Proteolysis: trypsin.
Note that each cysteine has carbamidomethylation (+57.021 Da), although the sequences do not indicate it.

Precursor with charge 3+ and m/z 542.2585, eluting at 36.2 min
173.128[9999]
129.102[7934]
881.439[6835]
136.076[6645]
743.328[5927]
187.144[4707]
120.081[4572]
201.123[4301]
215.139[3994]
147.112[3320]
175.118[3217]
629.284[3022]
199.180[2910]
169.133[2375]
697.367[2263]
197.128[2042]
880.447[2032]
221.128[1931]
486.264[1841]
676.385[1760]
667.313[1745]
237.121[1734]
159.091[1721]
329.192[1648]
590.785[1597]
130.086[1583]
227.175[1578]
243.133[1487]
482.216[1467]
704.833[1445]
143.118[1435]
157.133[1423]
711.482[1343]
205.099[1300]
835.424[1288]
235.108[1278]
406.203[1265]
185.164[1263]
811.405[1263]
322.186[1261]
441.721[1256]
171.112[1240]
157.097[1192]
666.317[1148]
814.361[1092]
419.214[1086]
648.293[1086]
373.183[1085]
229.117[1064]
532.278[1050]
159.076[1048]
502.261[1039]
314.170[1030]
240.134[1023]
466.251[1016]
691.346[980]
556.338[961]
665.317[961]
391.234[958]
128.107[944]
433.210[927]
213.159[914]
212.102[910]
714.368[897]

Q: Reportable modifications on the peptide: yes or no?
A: Modifications to report: none.

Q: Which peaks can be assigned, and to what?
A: 175.118 is y1; 322.186 is y2; 482.216 is y3; 629.284 is y4; 743.328 is y5; 814.361 is y6; 373.183 is b3; 486.264 is b4; 697.367 is b6; 811.405 is b7; 406.203 is b7++; 441.721 is b8++; 433.210 is b8-NH3++; 120.081 is F immonium

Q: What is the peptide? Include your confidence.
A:
1. TDRLPNNANFCFR [very high, 99%]

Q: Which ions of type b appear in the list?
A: b3, b4, b6, b7 and b8.